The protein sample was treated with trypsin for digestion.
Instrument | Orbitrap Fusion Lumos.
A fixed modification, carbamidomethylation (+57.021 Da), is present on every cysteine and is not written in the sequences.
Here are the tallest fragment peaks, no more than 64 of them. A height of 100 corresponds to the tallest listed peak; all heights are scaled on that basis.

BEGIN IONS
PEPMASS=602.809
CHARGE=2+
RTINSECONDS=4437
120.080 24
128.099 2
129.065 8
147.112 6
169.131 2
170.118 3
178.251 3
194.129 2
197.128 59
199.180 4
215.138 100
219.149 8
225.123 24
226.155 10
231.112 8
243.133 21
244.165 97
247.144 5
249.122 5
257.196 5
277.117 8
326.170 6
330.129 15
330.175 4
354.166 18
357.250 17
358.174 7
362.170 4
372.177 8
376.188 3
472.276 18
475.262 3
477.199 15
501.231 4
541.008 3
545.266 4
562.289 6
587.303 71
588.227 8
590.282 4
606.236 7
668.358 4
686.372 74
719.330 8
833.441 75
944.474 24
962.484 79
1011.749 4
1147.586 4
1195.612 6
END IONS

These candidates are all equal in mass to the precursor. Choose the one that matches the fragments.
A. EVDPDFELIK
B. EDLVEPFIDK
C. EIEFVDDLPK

Answer: C

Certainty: firm
Peak annotations:
a2 215.138
y2 244.165
y8 962.484
y7 833.441
y6 686.372
y5 587.303
imm(F) 120.080
y8-H2O 944.474
b2-H2O 225.123
b2 243.133
b3-H2O 354.166
y4 472.276
y3 357.250
internal-VDD 330.129
internal-FVDD 477.199
y2-H2O 226.155
internal-FV-CO 219.149
internal-EF 277.117
b3 372.177
internal-EFV-H2O 358.174
y1 147.112
internal-DLP 326.170
internal-EF-CO 249.122
internal-FV 247.144
b4-H2O 501.231
internal-FVD 362.170
y6-H2O 668.358
internal-EFV 376.188